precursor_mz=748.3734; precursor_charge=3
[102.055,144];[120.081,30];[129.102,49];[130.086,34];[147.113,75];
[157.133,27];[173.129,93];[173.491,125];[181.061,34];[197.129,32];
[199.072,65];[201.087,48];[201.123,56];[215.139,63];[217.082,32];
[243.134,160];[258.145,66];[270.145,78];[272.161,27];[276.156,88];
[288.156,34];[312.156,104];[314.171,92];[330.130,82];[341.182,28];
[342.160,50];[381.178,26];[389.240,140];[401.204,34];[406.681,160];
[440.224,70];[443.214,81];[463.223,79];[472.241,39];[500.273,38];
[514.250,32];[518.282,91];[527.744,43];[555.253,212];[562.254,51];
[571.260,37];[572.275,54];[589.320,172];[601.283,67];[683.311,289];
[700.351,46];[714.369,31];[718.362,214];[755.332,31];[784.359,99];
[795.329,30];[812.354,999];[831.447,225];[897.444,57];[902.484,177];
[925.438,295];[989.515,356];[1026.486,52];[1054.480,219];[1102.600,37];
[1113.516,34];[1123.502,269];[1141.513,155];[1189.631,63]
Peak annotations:
- 147.113: y1
- 276.156: y2
- 389.240: y3
- 518.282: y4
- 589.320: y5
- 718.362: y6
- 831.447: y7
- 902.484: y8
- 989.515: y9
- 1102.600: y10
- 1189.631: y11
- 440.224: b3
- 555.253: b4
- 683.311: b5
- 342.160: b5²⁺
- 812.354: b6
- 406.681: b6²⁺
- 925.438: b7
- 463.223: b7²⁺
- 1054.480: b8
- 527.744: b8²⁺
- 1141.513: b9
- 571.260: b9²⁺
- 129.102: y1-H2O
- 130.086: y1-NH3
- 258.145: y2-H2O
- 500.273: y4-H2O
- 700.351: y6-H2O
- 795.329: b6-NH3
- 1123.502: b9-H2O
- 562.254: b9-H2O²⁺
- 784.359: a6
- 897.444: a7
- 1026.486: a8
- 1113.516: a9
- 173.129: int. SL-CO
- 199.072: int. ES-H2O
- 201.087: int. EA
- 201.123: int. SL
- 215.139: int. EL-CO
- 217.082: int. ES
- 243.134: int. EL
- 270.145: int. SLS-H2O
- 272.161: int. LSA
- 288.156: int. SLS
- 314.171: int. AIE
- 330.130: int. EAE
- 401.204: int. SAIE
- 443.214: int. IEAE
- 102.055: imm(E)
Call: (+57.02)-RPEDQELESLSAIEAELEK (prob. 0.70) or something else (prob. 0.30)
Precursor neutral mass: 2242.098 Da

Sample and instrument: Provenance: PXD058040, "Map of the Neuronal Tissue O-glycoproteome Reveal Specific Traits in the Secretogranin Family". Sample: Homo sapiens. Experimental condition: strain: SH-SY5Y; material: conditioned culture medium (secretome); genotype: wild type; medium: serum-free RPMI. Enzymatic digestion was performed using trypsin. Which instrument and fragmentation? Orbitrap Fusion and HCD.